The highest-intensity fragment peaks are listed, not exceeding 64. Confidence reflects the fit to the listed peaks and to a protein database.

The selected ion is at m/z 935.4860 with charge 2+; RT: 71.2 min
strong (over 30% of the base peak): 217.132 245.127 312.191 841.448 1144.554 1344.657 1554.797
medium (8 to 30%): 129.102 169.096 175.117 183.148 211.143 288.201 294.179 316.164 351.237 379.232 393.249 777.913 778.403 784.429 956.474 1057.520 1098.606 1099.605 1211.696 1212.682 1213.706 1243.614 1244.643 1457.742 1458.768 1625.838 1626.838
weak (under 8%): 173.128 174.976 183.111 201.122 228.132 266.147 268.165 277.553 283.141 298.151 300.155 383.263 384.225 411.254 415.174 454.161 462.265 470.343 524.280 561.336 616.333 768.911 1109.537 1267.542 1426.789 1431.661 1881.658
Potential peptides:
- FPAPLTVSTDGPAAQELR (0.99)
Elemental formula: C83H132N22O27 | Monoisotopic mass: 1868.9632 Da | Matched intensity: 72% | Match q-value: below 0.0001 | Source protein: Membrane protein insertase YidC (oxaA, A0A0K2G780) | Protein positions: 136-153 | Species: Nitrospira moscoviensis | Observed mass: 1868.957 Da | Order not shown by the fragments: F1-P2, P12-A13, A14-E16
Explained peaks: 175.12: y1+ +R, 288.20: y2+ +L, 616.33: y5+ +AQE, 784.43: y7+ +PA, 841.45: y8+ +G, 956.47: y9+ +D, 1057.52: y10+ +T, 1144.55: y11+ +S, 1243.61: y12+ +V, 1344.66: y13+ +T, 1457.74: y14+ +L, 1554.80: y15+ +P, 777.91: y15++, 1625.84: y16+ +A, 245.13: b2+ +FP, 316.16: b3+ +A, 768.91: y15-H2O++, 298.15: b3-H2O+, 217.13: a2+, 169.10: internal-PA, 173.13: internal-TV-CO, 183.11: internal-TV-H2O, 183.15: internal-PL-CO, 201.12: internal-TV, 211.14: internal-PL, 266.15: internal-PAP, 294.18: internal-PLT-H2O, 312.19: internal-PLT, 379.23: internal-PAPL, 1626.84: y16+ iso1

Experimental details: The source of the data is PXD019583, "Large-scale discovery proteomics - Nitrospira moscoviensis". The biological source of the sample is Nitrospira moscoviensis. Sample details: run type: fraction series; strain: M-1; genome: NZ_CP011801.1; material: cells; medium: NOB mineral salts medium with nitrite; setting: membrane bioreactor, steady state; extract: soluble protein fraction, high pH reversed-phase fractionated; fraction: high pH fraction 6. The protease here was trypsin. The instrument used was Q Exactive.